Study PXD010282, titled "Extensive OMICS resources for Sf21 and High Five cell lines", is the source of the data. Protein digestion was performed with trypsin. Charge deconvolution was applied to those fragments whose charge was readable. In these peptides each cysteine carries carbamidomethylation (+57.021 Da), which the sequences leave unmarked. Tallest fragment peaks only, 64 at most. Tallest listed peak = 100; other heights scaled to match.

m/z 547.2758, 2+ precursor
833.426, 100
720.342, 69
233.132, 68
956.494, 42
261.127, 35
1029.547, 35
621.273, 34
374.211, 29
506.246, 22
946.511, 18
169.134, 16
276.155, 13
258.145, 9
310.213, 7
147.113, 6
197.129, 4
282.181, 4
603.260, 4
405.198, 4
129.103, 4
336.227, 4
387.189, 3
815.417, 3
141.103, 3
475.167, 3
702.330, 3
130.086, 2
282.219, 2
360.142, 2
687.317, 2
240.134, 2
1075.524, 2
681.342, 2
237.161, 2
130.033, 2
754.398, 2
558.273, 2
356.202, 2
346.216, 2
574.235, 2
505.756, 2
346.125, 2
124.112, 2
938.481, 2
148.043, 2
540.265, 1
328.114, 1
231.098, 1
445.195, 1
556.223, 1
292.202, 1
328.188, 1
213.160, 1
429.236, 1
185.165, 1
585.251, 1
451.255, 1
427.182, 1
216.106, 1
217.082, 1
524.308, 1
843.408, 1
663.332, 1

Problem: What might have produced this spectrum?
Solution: M(ox)LLVDTEEK
Chance of being right: 0.99

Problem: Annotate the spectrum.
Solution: {"129.103": "y_1-H2O", "130.086": "y_1-NH3", "147.113": "y_1", "185.165": "int. LV-CO", "197.129": "b_2-CH4SO", "213.160": "int. LV", "217.082": "int. DT", "231.098": "int. TE", "233.132": "a_2", "258.145": "y_2-H2O", "261.127": "b_2", "276.155": "y_2", "310.213": "b_3-CH4SO", "328.114": "int. DTE-H2O", "328.188": "int. LVD", "346.125": "int. DTE", "346.216": "a_3", "356.202": "b_3-H2O", "360.142": "int. TEE", "374.211": "b_3", "387.189": "y_3-H2O", "405.198": "y_3", "429.236": "int. LVDT", "445.195": "int. VDTE", "475.167": "int. DTEE", "506.246": "y_4", "524.308": "b_5-CH4SO", "603.260": "y_5-H2O", "621.273": "y_5", "702.330": "y_6-H2O", "720.342": "y_6", "754.398": "b_7-CH4SO", "815.417": "y_7-H2O", "833.426": "y_7", "946.511": "y_8"}

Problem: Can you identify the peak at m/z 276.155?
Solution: The ion y_2 accounts for m/z 276.155: the last 2 residues (EK), charge 1+.

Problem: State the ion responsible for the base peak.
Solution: m/z 833.426 is identified as y_7, representing the last 7 residues (LVDTEEK), charge 1+.